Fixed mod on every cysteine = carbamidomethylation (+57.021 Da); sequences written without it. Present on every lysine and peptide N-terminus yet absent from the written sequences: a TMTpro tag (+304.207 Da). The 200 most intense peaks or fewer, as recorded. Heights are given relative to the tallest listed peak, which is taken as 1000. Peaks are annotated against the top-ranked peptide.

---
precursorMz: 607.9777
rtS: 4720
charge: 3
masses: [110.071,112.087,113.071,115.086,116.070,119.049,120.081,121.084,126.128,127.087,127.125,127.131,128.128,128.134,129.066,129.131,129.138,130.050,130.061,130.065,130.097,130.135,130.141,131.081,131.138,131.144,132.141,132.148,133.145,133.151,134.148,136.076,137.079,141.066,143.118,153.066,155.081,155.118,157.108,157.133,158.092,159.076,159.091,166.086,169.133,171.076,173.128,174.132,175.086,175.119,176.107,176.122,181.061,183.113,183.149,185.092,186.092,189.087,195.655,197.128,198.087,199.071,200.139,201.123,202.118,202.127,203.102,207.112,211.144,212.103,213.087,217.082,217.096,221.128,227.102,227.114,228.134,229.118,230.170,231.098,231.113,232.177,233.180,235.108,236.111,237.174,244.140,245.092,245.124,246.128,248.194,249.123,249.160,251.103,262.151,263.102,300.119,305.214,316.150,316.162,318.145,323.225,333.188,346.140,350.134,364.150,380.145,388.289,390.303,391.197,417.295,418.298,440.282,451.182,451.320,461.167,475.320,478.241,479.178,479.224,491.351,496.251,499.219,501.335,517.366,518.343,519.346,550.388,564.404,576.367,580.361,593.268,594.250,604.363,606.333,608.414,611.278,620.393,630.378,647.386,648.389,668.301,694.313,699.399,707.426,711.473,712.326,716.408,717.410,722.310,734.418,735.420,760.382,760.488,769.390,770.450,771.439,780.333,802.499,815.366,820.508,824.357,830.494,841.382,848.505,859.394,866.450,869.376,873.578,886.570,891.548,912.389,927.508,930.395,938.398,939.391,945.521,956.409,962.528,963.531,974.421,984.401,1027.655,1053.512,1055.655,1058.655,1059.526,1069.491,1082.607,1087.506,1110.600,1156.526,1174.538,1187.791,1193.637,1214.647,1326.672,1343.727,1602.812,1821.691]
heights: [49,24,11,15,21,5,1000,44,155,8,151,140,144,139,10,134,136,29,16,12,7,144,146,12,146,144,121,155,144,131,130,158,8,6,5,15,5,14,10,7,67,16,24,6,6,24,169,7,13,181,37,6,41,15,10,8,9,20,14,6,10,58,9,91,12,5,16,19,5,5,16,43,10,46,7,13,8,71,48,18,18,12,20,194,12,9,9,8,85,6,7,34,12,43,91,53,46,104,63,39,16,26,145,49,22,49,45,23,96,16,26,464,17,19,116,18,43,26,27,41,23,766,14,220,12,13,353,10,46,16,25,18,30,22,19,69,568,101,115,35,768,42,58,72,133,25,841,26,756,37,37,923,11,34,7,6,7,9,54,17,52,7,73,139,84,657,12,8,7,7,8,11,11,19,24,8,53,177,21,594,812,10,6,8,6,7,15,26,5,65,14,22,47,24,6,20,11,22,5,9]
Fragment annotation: [(175.119, "y1 +R"), (262.151, "y2 +S"), (333.188, "y3 +A"), (496.251, "y4 +Y"), (611.278, "y5 +D"), (712.326, "y6 +T"), (859.394, "y7 +F"), (974.421, "y8 +D"), (1087.506, "y9 +L"), (1174.538, "y10 +S"), (418.298, "b1 +L"), (519.346, "b2 +T"), (648.389, "b3 +E"), (735.420, "b4 +S"), (848.505, "b5 +L"), (963.531, "b6 +D"), (1110.600, "b7 +F"), (1326.672, "b9 +TD"), (157.108, "y1-H2O"), (158.092, "y1-NH3"), (244.140, "y2-H2O"), (245.124, "y2-NH3"), (316.162, "y3-NH3"), (478.241, "y4-H2O"), (479.224, "y4-NH3"), (593.268, "y5-H2O"), (594.250, "y5-NH3"), (694.313, "y6-H2O"), (841.382, "y7-H2O"), (956.409, "y8-H2O"), (1069.491, "y9-H2O"), (1156.526, "y10-H2O"), (501.335, "b2-H2O"), (630.378, "b3-H2O"), (717.410, "b4-H2O"), (830.494, "b5-H2O"), (945.521, "b6-H2O"), (1193.637, "b8-H2O"), (390.303, "a1"), (491.351, "a2"), (620.393, "a3"), (707.426, "a4"), (820.508, "a5"), (1082.607, "a7"), (131.081, "internal AS-CO"), (141.066, "internal AS-H2O"), (159.076, "internal AS"), (173.128, "internal SL-CO"), (183.113, "internal SL-H2O"), (189.087, "internal ES-CO"), (199.071, "internal ES-H2O"), (201.123, "internal SL"), (203.102, "internal TE-CO"), (207.112, "internal YA-CO"), (213.087, "internal TE-H2O"), (217.082, "internal ES"), (221.128, "internal FT-CO"), (229.118, "internal LD"), (231.098, "internal TE"), (231.113, "internal FT-H2O"), (235.108, "internal YA"), (249.123, "internal FT"), (263.102, "internal DF"), (316.150, "internal SLD"), (346.140, "internal DFT-H2O"), (350.134, "internal DYA"), (364.150, "internal DFT"), (380.145, "internal TDY"), (451.182, "internal TDYA"), (479.178, "internal DFTD"), (112.087, "immonium R-NH3"), (120.081, "immonium F"), (136.076, "immonium Y"), (305.214, "intact tag"), (126.128, "reporter ion"), (127.125, "reporter ion"), (127.131, "reporter ion"), (128.128, "reporter ion"), (128.134, "reporter ion"), (129.131, "reporter ion"), (129.138, "reporter ion"), (130.135, "reporter ion"), (130.141, "reporter ion"), (131.138, "reporter ion"), (131.144, "reporter ion"), (132.141, "reporter ion"), (132.148, "reporter ion"), (133.145, "reporter ion"), (133.151, "reporter ion"), (134.148, "reporter ion"), (121.084, "immonium F iso1"), (137.079, "immonium Y iso1"), (174.132, "internal SL-CO iso1"), (176.122, "y1 iso1"), (202.127, "internal SL iso1"), (236.111, "internal YA iso1"), (246.128, "y2-NH3 iso1")]
Match: LTESLDFTDYASR (prob. 99%)
Formula: C74[13C]7H125N17[15N]2O28 | Calculated mass: 1820.9117 Da | Precursor mass error: -0.2 ppm | Backbone bonds with an ion: 12 of 12 | Source protein: Serine/threonine-protein kinase mTOR (Mtor, P42346) | Residues the ladder does not order: none

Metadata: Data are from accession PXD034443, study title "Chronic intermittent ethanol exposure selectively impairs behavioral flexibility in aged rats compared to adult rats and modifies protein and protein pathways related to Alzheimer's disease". Derived from Rattus norvegicus. Conditions of this sample: material: hippocampus; time: young adult (8 weeks old at start); tmt mix: ethanol gavage and water gavage rats; fraction: 22. Digestion of the proteins employed trypsin. Measurements were performed with Q Exactive HF as the instrument.